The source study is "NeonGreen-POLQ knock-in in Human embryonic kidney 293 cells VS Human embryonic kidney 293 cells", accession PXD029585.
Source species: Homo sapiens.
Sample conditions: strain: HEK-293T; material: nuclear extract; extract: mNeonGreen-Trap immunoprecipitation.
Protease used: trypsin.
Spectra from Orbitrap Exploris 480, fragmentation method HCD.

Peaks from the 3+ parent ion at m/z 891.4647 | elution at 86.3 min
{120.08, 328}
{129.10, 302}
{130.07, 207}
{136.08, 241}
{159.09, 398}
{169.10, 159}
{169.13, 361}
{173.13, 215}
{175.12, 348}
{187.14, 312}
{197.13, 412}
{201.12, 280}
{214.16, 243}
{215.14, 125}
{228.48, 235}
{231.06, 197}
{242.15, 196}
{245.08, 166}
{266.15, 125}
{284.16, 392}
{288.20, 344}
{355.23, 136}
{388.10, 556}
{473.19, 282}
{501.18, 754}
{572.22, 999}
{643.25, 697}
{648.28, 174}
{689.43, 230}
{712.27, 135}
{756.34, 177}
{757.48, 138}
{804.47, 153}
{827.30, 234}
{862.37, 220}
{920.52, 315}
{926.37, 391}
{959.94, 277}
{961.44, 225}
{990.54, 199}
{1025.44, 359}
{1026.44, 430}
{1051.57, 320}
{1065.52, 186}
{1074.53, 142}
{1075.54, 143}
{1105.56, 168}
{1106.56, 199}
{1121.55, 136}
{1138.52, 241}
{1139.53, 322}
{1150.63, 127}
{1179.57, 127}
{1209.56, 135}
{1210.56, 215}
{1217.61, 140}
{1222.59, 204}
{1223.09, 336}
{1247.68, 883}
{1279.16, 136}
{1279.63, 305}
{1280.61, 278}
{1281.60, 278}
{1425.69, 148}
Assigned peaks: 175.12: y(1) +R, 288.20: y(2) +L, 920.52: y(8), 1051.57: y(9) +M, 1150.63: y(10) +V, 1247.68: y(11) +P, 1425.69: b(12), 242.15: internal AVA, 355.23: internal AVAL, 120.08: imm F, 136.08: imm Y, 159.09: imm W
Top hit: AFQAHKEENWALPVMYAVALDLR
P(correct): 0.90
Formula: C123H186N32O33S; Backbone bonds with an ion: 6 of 22; Protein match: PCI domain-containing protein 2 (PCID2, Q5JVF3); Position in protein: 94-116; Precursor neutral mass: 2671.372 Da